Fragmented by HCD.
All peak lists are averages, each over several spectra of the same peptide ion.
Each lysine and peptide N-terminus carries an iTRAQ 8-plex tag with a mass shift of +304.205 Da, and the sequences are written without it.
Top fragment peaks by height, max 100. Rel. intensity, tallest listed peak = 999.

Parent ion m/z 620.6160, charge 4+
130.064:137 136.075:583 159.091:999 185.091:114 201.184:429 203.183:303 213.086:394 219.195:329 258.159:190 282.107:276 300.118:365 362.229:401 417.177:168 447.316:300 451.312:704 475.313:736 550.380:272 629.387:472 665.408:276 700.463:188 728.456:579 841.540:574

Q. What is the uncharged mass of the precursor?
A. 2478.435 Da = 4 × (m/z − 1.00728).

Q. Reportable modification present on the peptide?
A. None.

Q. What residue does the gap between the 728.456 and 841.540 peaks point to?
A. A gap of 113.084 fits leucine or isoleucine (L/I), residue mass 113.084.

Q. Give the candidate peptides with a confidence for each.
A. GLPGVLWVLPDSYIDVK, very strong

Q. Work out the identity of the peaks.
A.
| m/z | ion |
|---|---|
| 159.091 | immonium W |
| 475.313 | b2 |
| 451.312 | y1 |
| 136.075 | immonium Y |
| 728.456 | b5 |
| 841.540 | b6 |
| 629.387 | b4 |
| 362.229 | b1 |
| 213.086 | internal PD |
| 300.118 | internal PDS |
| 447.316 | a2 |
| 665.408 | y3 |
| 282.107 | internal PDS-H2O |
| 550.380 | y2 |
| 700.463 | a5 |
| 185.091 | internal PD-CO |

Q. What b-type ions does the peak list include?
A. b1, b2, b4, b5 and b6.

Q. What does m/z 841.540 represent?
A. m/z 841.540 is due to b6, that is, the first 6 residues (GLPGVL), charge 1+.